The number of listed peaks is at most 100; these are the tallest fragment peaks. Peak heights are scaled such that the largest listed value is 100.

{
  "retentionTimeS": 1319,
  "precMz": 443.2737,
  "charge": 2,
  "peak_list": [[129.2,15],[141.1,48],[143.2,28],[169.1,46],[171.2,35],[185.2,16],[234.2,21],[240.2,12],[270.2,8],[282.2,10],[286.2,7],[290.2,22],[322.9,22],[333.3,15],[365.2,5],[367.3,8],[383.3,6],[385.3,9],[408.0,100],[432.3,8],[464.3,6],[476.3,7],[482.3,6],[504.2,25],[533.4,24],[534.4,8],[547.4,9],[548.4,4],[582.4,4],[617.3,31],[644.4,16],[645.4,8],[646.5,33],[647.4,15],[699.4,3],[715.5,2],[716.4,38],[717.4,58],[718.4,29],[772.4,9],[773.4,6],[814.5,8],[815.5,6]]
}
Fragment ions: y1-H2O = 129.2 | a2 = 141.1 | b2 = 169.1 | y2 = 234.2 | b3 = 240.2 | y3 = 333.3 | y8^2+ = 408.0 | y4 = 432.3 | y5 = 533.4 | y5 13C = 534.4 | y6 = 646.5 | y6 13C = 647.4 | y7-H2O = 699.4 | y7 = 717.4 | y7 13C = 718.4 | y8 = 814.5 | y8 13C = 815.5
Possible sequences:
#1 APALTVVSK (confidence 99%)
PTMs: none | Chemical formula: C40H72N10O12 | Calculated mass: 884.5331 Da | Error: -0.3 ppm | Bond coverage: 7 of 8 | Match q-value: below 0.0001 | Source protein: Unconventional myosin-XIX (Myo19, Q5SV80) | Protein positions: 589-597 | Measured neutral mass: 884.533 Da

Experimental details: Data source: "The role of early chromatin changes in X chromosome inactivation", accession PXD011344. The sample was prepared from Mus musculus. Sample details: strain: TX1072 female embryonic stem cell line or derived clone; material: embryonic stem cell nuclear extract; extract: anti-FLAG immunoprecipitation, on-bead digest. Digestion of the proteins employed trypsin. Fragment spectra were generated by HCD and measured on Orbitrap Fusion. Fragment m/z values are accurate only to about 0.5.